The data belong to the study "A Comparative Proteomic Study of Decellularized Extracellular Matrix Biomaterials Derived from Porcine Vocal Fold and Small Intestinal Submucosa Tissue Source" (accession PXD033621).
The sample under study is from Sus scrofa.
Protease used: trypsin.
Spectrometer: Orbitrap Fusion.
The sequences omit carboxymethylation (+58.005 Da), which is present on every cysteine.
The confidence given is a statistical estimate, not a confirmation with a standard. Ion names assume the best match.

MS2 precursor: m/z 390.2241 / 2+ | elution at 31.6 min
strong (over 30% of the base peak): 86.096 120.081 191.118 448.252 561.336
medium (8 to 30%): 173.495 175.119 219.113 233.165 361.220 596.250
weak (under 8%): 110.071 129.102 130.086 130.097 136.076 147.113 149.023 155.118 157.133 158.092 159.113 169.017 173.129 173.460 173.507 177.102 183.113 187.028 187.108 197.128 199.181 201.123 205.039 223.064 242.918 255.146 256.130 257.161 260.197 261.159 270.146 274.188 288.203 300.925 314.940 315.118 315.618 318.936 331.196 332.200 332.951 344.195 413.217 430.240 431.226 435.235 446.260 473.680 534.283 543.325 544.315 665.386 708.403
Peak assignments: Imm-L/I = 86.10 | Imm-F = 120.08 | y1-17 = 158.09 | int SV-28 = 159.11 | int IS-28 = 173.13 | y1 = 175.12 | int IS-18 = 183.11 | int SV = 187.11 | a2 = 191.12 | int IS = 201.12 | b2 = 219.11 | int FI-28 = 233.17 | y2-17 = 257.16 | int FI = 261.16 | y2 = 274.19 | b3 = 332.20 | y3-17 = 344.20 | y3 = 361.22 | y4-18 = 430.24 | y4-17 = 431.23 | y4 = 448.25 | y5-18 = 543.33 | y5-17 = 544.32 | y5 = 561.34 | y6 = 708.40
Best candidate: AFISSVR - 99%
Formula: C35H58N10O10
Share of listed intensity explained: 78%
Backbone bonds with an ion: 6 of 6
Precursor neutral mass: 778.434 Da
Order not shown by the fragments: none